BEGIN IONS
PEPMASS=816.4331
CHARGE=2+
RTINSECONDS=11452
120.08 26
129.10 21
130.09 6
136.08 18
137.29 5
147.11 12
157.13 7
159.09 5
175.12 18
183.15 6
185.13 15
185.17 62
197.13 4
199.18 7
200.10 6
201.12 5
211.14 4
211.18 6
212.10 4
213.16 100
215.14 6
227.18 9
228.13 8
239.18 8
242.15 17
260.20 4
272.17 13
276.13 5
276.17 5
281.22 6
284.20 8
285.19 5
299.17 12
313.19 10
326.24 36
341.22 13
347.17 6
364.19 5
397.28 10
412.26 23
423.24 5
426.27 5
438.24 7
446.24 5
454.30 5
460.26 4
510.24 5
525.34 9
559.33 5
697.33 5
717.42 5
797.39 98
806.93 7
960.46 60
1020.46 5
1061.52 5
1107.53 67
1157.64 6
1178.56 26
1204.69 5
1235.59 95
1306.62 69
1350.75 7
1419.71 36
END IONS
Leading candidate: VIIAGAFYPNYFTR, 0.99
Mods: none; Molecular formula: C80H114N18O19; Calculated monoisotopic mass: 1630.8508 Da; Error: +0.5 ppm; Cleavages seen: 10 of 13
Peak annotations:
175.12: y1
276.17: y2
423.24: y3
797.39: y6
960.46: y7
1107.53: y8
1178.56: y9
1235.59: y10
1306.62: y11
1419.71: y12
213.16: b2
326.24: b3
397.28: b4
454.30: b5
525.34: b6
185.17: a2
157.13: internal IA-28
185.13: internal IA
199.18: internal II-28
200.10: internal AGA
212.10: internal PN
227.18: internal II
242.15: internal IAG
276.13: internal GAF
313.19: internal IAGA
347.17: internal AGAF
120.08: immonium F
136.08: immonium Y

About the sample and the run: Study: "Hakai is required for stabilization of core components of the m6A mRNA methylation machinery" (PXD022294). organism=Drosophila melanogaster. The sample: strain: S2R+; material: cells; genotype: control knockdown (lacZ dsRNA). The digestion used trypsin. The instrument was Q Exactive Plus, and the fragmentation method was HCD.